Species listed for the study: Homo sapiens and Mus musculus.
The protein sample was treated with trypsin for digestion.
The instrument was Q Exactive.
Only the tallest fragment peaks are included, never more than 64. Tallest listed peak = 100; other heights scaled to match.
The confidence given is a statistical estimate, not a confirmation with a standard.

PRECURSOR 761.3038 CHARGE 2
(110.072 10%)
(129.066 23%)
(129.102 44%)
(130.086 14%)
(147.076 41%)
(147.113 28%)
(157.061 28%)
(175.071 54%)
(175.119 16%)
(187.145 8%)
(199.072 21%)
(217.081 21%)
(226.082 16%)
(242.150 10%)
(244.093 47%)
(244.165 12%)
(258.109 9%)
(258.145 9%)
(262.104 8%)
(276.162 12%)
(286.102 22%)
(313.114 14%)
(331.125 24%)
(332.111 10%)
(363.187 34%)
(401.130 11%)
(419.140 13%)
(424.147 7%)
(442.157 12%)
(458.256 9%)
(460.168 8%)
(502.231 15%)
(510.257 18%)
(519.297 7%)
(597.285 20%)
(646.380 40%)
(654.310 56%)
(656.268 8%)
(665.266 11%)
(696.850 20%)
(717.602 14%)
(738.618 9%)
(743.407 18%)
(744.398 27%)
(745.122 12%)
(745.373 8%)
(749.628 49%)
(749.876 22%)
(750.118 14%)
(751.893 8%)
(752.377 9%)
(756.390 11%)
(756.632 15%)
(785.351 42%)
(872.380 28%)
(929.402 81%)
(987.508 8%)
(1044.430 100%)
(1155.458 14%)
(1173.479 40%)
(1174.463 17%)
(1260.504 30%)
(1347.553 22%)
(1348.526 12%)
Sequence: SSSSEDGSMGSFSEK
Assignment confidence: 0.99
Chemical formula: C59H92N16O29S
Mass error: -0.4 ppm
Share of listed intensity explained: 60%
Bond coverage: 12 of 14
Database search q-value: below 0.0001
Taxon: Homo sapiens
Precursor neutral mass: 1520.593 Da
Assigned peaks:
- y(10), 1044.430
- y(9), 929.402
- y(6), 654.310
- b(2), 175.071
- b(3)-18, 244.093
- y(1)-18, 129.102
- y(7), 785.351
- a(2), 147.076
- y(11), 1173.479
- y(3), 363.187
- y(12), 1260.504
- y(1), 147.113
- y(8), 872.380
- b(2)-18, 157.061
- b(4)-18, 331.125
- int. SE, 217.081
- int. SE-18, 199.072
- y(5), 597.285
- y(4), 510.257
- y(11)-18, 1155.458
- y(1)-17, 130.086
- int. SSED, 419.140
- y(13)-18^2, 665.266
- int. SED, 332.111
- y(2)-18, 258.145
- b(3), 262.104
- b(5)-18, 460.168